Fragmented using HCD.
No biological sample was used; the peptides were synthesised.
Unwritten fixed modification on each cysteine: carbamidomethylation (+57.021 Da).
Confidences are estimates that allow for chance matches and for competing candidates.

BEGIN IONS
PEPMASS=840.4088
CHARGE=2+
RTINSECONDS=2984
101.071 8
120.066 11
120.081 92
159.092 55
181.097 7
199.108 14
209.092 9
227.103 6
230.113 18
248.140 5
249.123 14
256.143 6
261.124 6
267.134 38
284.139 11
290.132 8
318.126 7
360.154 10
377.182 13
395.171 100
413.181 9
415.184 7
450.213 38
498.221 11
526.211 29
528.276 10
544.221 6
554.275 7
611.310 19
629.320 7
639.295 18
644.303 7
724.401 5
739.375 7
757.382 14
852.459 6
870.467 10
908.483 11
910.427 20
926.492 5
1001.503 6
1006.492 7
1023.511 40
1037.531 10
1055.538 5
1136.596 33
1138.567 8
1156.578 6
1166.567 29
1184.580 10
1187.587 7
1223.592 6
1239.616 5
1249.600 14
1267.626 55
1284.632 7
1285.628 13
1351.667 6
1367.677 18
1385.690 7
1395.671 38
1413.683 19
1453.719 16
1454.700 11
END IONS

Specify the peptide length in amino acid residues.
Its length is 13 residues.

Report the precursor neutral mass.
1678.803 Da = 2 × (m/z − 1.00728).

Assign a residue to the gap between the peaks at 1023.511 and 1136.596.
Peak-to-peak difference 113.085; matches leucine or isoleucine (L/I), residue mass 113.084.

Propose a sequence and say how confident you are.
{"EPWMILREETQFT": "99%"}

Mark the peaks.
101.07 = immonium Q, 120.07 = y1, 120.08 = immonium F, 159.09 = immonium W, 199.11 = a2, 209.09 = b2-H2O, 227.10 = b2, 230.11 = internal TQ, 249.12 = y2-H2O, 256.14 = internal PW-CO, 267.13 = y2, 284.14 = internal PW, 290.13 = internal WM-CO, 318.13 = internal WM, 377.18 = y3-H2O, 395.17 = b3-H2O, 413.18 = b3, 526.21 = b4-H2O, 528.28 = b8^2, 544.22 = b4, 639.30 = b5-H2O, 908.48 = b7-H2O, 910.43 = y7, 926.49 = b7, 1006.49 = y8-NH3, 1023.51 = y8, 1037.53 = b8-H2O, 1055.54 = b8, 1136.60 = y9, 1156.58 = a9, 1166.57 = b9-H2O, 1184.58 = b9, 1267.63 = y10, 1285.63 = b10, 1385.69 = a11, 1395.67 = b11-H2O, 1413.68 = b11, 1453.72 = y11